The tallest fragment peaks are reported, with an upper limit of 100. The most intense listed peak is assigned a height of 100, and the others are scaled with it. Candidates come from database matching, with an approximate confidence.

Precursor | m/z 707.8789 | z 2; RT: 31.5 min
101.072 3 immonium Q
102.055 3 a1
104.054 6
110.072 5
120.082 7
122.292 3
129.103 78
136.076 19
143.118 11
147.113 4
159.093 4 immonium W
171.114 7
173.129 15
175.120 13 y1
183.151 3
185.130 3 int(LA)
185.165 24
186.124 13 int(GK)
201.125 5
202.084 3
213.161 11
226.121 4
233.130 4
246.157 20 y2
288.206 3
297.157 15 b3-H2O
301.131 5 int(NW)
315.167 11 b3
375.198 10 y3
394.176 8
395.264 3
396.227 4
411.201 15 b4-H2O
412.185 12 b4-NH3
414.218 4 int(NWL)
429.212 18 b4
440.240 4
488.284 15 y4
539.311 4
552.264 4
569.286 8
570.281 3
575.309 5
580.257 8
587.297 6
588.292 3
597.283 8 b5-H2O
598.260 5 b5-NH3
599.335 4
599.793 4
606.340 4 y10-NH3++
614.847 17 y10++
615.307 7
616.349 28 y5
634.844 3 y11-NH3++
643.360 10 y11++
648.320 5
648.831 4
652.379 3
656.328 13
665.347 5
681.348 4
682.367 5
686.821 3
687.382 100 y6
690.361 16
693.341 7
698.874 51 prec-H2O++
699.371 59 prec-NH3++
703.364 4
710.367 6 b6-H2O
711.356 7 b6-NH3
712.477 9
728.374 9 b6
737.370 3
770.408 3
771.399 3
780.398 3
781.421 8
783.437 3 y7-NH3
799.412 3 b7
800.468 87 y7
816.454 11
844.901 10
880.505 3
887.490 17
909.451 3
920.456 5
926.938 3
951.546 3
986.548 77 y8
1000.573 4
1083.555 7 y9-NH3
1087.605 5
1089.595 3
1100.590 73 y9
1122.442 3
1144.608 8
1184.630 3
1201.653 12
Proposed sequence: EGKNWLAQLEAR, secure, 99%
Modified residues: none
Molecular formula: C62H99N19O19
Precursor error: +4.8 ppm
Share of listed intensity explained: 60%
Bond coverage: 11 of 11
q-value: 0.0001
Precursor neutral mass: 1413.743 Da

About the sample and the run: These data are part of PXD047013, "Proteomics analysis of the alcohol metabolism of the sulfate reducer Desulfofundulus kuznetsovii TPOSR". The sample is from Desulfofundulus sp. TPOSR. Recorded for this sample: strain: TPOSR (DSM 110707); genome: GCF_011393055.1; material: cells; treatment: lactate (20 mM) as electron donor; time: mid-exponential phase. For digestion, trypsin was used. For these measurements the instrument was Orbitrap Exploris 480 and fragmentation was done by HCD.